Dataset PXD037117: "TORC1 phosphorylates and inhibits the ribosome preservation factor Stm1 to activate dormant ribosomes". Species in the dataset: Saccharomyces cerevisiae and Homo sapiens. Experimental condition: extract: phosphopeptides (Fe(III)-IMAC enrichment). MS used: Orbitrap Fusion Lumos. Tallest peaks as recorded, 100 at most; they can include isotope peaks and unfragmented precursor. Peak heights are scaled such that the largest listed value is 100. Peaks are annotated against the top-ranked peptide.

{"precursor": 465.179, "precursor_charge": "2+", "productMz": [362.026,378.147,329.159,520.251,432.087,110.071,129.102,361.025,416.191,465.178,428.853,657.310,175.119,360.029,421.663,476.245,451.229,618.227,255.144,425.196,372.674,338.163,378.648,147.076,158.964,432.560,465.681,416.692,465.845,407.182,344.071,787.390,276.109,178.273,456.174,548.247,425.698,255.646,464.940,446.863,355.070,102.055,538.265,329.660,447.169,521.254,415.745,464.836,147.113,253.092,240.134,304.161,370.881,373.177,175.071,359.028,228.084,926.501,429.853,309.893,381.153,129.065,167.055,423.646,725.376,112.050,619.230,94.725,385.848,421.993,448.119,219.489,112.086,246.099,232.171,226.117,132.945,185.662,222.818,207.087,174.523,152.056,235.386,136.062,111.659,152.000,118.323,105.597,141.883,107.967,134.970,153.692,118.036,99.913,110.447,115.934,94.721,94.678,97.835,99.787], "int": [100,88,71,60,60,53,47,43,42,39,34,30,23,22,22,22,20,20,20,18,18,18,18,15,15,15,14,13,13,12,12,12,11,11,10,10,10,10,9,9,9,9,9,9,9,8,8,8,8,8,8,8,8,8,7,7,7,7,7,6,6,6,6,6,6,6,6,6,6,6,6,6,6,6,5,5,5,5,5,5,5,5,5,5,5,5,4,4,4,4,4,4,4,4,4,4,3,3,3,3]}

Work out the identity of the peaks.
175.119 y1; 304.161 y2; 451.229 y3; 618.227 y4; 378.147 y5++; 421.663 y6++; 175.071 b2; 520.251 y4-H3PO4; 657.310 y5-H3PO4; 329.159 y5-H3PO4++; 372.674 y6-H3PO4++; 381.153 b4-H3PO4; 147.076 a2; 416.191 prec-H3PO4++; 456.174 prec-H2O++; 465.178 prec++; 102.055 immonium E; 110.071 immonium H; 112.086 immonium R-NH3; 329.660 y5-H3PO4++ isotope; 373.177 y6-H3PO4++ isotope; 378.648 y5++ isotope; 416.692 prec-H3PO4++ isotope; 465.681 prec++ isotope; 521.254 y4-H3PO4 isotope; 619.230 y4 isotope

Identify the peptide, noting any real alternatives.
1) SSHS(+79.97)FER (confidence 0.99)

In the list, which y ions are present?
y1, y2, y3, y4, y5 and y6.

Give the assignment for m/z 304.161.
For m/z 304.161, the assignment is y2: the last 2 residues (ER), charge 1+.

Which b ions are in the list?
b2.